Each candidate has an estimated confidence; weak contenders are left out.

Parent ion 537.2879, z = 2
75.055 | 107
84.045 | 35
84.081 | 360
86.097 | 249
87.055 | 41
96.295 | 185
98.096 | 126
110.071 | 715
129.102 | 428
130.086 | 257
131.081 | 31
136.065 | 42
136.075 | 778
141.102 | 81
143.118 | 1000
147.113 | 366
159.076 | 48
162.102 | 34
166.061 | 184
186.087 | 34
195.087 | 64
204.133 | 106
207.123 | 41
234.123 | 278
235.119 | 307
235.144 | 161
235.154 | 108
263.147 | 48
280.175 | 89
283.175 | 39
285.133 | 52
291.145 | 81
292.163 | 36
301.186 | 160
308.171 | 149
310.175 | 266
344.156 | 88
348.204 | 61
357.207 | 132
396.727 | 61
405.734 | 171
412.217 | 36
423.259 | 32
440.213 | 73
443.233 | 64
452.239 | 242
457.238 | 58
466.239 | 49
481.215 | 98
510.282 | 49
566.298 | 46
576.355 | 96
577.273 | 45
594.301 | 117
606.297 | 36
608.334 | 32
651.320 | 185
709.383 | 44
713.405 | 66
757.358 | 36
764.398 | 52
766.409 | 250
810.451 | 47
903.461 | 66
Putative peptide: (cam)-IHGTANIYK
Probability correct: 0.85
Matched intensity: 64% | From protein: Uncharacterized protein YahO (yahO, P75694) | Location: 81-89 | Neutral mass: 1072.561 Da | Residues the ladder does not order: A5-N6
Labelled peaks:
75.055 | 107 "unassigned"
84.045 | 35 "unassigned"
84.081 | 360 "Imm-K-NH3"
86.097 | 249 "Imm-L/I"
87.055 | 41 "Imm-N"
96.295 | 185 "unassigned"
98.096 | 126 "unassigned"
110.071 | 715 "Imm-H"
129.102 | 428 "y1-H2O"
130.086 | 257 "y1-NH3"
131.081 | 31 "internal-GT-CO"
136.065 | 42 "unassigned"
136.075 | 778 "Imm-Y"
141.102 | 81 "unassigned"
143.118 | 1000 "a1"
147.113 | 366 "y1"
159.076 | 48 "internal-GT"
162.102 | 34 "unassigned"
166.061 | 184 "unassigned"
186.087 | 34 "internal-AN"
195.087 | 64 "internal-HG"
204.133 | 106 "unassigned"
207.123 | 41 "unassigned"
234.123 | 278 "unassigned"
235.119 | 307 "unassigned"
235.144 | 161 "unassigned"
235.154 | 108 "unassigned"
263.147 | 48 "unassigned"
280.175 | 89 "a2"
283.175 | 39 "unassigned"
285.133 | 52 "unassigned"
291.145 | 81 "unassigned"
292.163 | 36 "y2-H2O"
301.186 | 160 "unassigned"
308.171 | 149 "b2"
310.175 | 266 "y2"
344.156 | 88 "internal-GTAN"
348.204 | 61 "unassigned"
357.207 | 132 "unassigned"
396.727 | 61 "unassigned"
405.734 | 171 "unassigned"
412.217 | 36 "unassigned"
423.259 | 32 "y3"
440.213 | 73 "unassigned"
443.233 | 64 "y8-H2O^2"
452.239 | 242 "y8^2"
457.238 | 58 "unassigned"
466.239 | 49 "b4"
481.215 | 98 "unassigned"
510.282 | 49 "unassigned"
566.298 | 46 "unassigned"
576.355 | 96 "unassigned"
577.273 | 45 "unassigned"
594.301 | 117 "unassigned"
606.297 | 36 "unassigned"
608.334 | 32 "y5"
651.320 | 185 "b6"
709.383 | 44 "y6"
713.405 | 66 "unassigned"
757.358 | 36 "unassigned"
764.398 | 52 "b7"
766.409 | 250 "y7"
810.451 | 47 "unassigned"
903.461 | 66 "y8"

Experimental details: Species of origin: Escherichia coli. enzyme=trypsin. Acquired on Q Exactive with HCD.